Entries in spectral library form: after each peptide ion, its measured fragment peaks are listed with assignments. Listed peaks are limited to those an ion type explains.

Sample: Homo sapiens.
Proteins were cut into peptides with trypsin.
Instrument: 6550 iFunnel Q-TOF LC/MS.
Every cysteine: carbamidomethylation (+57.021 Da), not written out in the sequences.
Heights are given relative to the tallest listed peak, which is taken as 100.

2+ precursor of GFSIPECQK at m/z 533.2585
-----
129.102, 7 "y1-H2O"
177.101, 22 "a2"
205.096, 59 "b2"
274.118, 18 "b3-H2O"
292.126, 27 "b3"
331.150, 5 "y5++"
387.199, 32 "b4-H2O"
422.207, 11 "y7-H2O++"
524.243, 21 "precursor-H2O++"
564.246, 7 "y4"
644.273, 6 "y5-NH3"
661.295, 100 "y5"
774.376, 9 "y6"
861.409, 33 "y7"
-----
Match probability: 90%